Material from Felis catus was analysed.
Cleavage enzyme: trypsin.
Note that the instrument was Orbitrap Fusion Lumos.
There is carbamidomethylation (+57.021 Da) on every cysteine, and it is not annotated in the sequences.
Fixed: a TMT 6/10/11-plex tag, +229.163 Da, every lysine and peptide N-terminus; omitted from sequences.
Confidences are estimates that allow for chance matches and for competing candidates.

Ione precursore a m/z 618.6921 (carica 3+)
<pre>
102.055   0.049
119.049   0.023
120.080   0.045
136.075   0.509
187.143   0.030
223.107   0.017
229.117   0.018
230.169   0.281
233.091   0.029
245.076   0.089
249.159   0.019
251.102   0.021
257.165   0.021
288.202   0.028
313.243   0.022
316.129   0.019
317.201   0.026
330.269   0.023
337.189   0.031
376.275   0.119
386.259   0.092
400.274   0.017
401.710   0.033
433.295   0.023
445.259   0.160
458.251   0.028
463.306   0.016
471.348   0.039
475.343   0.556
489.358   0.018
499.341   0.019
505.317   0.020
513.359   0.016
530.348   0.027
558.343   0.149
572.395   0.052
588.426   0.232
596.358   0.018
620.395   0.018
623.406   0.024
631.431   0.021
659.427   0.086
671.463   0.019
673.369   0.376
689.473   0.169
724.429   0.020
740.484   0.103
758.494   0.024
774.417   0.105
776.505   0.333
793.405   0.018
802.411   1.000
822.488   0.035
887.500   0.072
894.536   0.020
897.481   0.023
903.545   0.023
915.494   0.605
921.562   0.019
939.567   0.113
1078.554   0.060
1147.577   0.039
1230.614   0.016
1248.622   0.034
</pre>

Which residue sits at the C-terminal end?
That is valine (V).

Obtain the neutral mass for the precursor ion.
(m/z − 1.00728) × 3 = 1853.054 Da.

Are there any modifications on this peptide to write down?
Negative.

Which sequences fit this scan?
SQIDELYSTIKV (firm)

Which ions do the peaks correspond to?
- imm E, 102.055
- imm Y, 136.075
- internal YS-CO, 223.107
- internal ID, 229.117
- cleaved tag, 230.169
- internal YS-H2O, 233.091
- internal DE, 245.076
- internal YS, 251.102
- b1, 317.201
- b2, 445.259
- internal IK, 471.348
- y2, 475.343
- a3, 530.348
- b3, 558.343
- internal TIK, 572.395
- y3, 588.426
- internal STIK, 659.427
- y4-H2O, 671.463
- b4, 673.369
- y4, 689.473
- y5-H2O, 758.494
- a5, 774.417
- y5, 776.505
- b5, 802.411
- a6, 887.500
- b6-H2O, 897.481
- b6, 915.494
- y6-H2O, 921.562
- y6, 939.567
- b7, 1078.554
- b8-H2O, 1147.577
- b9-H2O, 1248.622

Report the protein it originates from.
Long-chain-fatty-acid--CoA ligase (ACSL1, A0ABI7X0R7), residues 713 to 724.

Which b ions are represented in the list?
b1, b2, b3, b4, b5, b6 and b7.

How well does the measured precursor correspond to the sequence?
Theoretical m/z = 618.6923, thus error = -0.4 ppm.

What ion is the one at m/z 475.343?
mz=475.343; ion=y2; description=the last 2 residues (KV), charge 1+